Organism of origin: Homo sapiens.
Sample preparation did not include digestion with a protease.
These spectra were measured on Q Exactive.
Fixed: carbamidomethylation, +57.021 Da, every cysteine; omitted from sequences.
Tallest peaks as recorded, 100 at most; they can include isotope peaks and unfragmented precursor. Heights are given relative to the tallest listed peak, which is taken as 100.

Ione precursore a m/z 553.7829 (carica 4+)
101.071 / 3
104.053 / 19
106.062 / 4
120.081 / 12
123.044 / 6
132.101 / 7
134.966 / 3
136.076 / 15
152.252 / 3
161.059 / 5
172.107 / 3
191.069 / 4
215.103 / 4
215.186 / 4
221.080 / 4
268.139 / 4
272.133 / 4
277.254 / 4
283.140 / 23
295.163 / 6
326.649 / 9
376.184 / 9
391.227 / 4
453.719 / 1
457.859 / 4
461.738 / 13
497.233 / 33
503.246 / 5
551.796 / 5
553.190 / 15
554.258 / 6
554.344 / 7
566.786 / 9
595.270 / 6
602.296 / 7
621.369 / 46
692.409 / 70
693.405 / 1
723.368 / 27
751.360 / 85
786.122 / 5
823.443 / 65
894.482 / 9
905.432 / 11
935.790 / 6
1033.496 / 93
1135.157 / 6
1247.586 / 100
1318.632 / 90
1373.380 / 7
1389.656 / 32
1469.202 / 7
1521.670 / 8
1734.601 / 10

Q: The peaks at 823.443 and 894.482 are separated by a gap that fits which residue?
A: Spacing 71.039 -> alanine (A), residue mass 71.037.

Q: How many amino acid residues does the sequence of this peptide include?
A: The peptide has 20 residues.

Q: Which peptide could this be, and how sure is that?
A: {"RDWHGVPGQVDAAMAGRIYI": "99%"}

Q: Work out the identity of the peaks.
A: 101.071 -> Q immonium, 104.053 -> M immonium, 132.101 -> y1, 136.076 -> Y immonium, 215.103 -> VD internal, 272.133 -> b2, 283.140 -> PGQ internal, 295.163 -> y2, 326.649 -> b5(2+), 376.184 -> b6(2+), 497.233 -> PGQVD internal, 566.786 -> b10(2+), 595.270 -> b4, 602.296 -> b17(3+), 621.369 -> y5, 692.409 -> y6, 723.368 -> a6, 751.360 -> b6, 823.443 -> y7, 894.482 -> y8, 905.432 -> b8, 1033.496 -> b9, 1247.586 -> b11, 1318.632 -> b12, 1389.656 -> b13